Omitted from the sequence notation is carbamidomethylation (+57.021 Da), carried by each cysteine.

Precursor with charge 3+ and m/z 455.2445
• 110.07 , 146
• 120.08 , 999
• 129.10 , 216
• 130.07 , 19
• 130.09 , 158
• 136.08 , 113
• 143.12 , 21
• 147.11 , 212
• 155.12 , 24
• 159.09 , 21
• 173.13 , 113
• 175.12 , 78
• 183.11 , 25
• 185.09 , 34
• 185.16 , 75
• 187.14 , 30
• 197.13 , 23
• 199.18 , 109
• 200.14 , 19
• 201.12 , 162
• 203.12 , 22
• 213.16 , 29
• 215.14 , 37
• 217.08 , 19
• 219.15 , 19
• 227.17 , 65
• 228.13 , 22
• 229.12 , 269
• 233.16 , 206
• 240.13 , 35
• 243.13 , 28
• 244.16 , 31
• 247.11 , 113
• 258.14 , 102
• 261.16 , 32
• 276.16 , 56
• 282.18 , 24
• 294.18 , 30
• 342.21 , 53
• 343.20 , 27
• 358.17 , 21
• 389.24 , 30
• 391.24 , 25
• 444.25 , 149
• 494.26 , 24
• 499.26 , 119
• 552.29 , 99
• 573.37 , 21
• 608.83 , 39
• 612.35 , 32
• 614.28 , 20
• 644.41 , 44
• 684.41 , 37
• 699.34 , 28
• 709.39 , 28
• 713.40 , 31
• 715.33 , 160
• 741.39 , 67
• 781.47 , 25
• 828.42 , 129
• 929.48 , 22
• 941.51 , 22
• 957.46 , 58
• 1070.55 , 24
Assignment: FLTDLRNDIEK
Match confidence: very high
Chemical formula: C60H98N16O20
Intensity explained: 59%
Bond coverage: 6 of 10
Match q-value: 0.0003
Taxon: Mus musculus
Measured neutral mass: 1362.712 Da
Stretches of unproven order: T3-D4, L5-D8
Fragment ions: [(147.11, "y1"), (276.16, "y2"), (389.24, "y3"), (444.25, "y7(2+)"), (552.29, "y9(2+)"), (608.83, "y10(2+)"), (261.16, "b2"), (129.10, "y1-H2O"), (130.09, "y1-NH3"), (258.14, "y2-H2O"), (233.16, "a2"), (187.14, "internal LT-CO"), (197.13, "internal LT-H2O"), (201.12, "internal DL-CO"), (215.14, "internal LT"), (217.08, "internal TD"), (229.12, "internal DL"), (243.13, "internal IE"), (499.26, "internal DLRN"), (120.08, "Imm-F")]

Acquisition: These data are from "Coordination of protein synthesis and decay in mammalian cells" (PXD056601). The analysed material came from Mus musculus. Peptides were produced with trypsin as the protease. Instrument: Orbitrap Exploris 480 (fragmentation by HCD).